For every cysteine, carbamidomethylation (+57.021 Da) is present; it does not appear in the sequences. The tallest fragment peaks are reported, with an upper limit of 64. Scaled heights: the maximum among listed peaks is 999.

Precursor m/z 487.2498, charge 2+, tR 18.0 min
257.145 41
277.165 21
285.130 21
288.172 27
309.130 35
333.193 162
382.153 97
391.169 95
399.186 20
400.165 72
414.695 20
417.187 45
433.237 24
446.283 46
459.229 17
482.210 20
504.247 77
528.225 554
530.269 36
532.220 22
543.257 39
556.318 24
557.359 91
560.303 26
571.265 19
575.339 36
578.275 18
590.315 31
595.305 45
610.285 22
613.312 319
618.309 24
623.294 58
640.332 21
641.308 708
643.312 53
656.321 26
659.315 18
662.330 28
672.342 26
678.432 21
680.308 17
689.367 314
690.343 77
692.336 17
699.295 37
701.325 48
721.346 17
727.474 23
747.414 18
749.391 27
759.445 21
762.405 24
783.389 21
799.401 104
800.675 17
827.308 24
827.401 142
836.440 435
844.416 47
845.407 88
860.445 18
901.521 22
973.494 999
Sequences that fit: {"HFDQLWK": "90%"}
Chemical formula: C47H64N12O11 | Monoisotopic mass: 972.4818 Da | Mass error: +3.4 ppm | Matched intensity: 72% | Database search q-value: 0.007
Explained peaks:
| m/z | ion |
|---|---|
| 257.145 | a(2) |
| 333.193 | y(2) |
| 382.153 | b(3)-H2O |
| 400.165 | b(3) |
| 446.283 | y(3) |
| 504.247 | FDQL internal |
| 528.225 | b(4) |
| 543.257 | DQLW internal |
| 613.312 | a(5) |
| 623.294 | b(5)-H2O |
| 641.308 | b(5) |
| 672.342 | y(5)-NH3 |
| 689.367 | y(5) |
| 827.401 | b(6) |
| 836.440 | y(6) |
| 973.494 | parent |

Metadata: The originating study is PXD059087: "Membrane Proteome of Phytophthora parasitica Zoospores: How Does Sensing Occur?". The origin of the sample is Phytophthora nicotianae. Experimental condition: material: zoospore flagella membrane fraction; time: zoospore stage; medium: V8 liquid medium, then 2% water agar for 7 days, zoospores released in water; extract: membrane-enriched (Mem-PER), SDS-PAGE gel band in-gel tryptic digest. The protein sample was treated with trypsin for digestion. Mass spectrometer used: timsTOF Pro.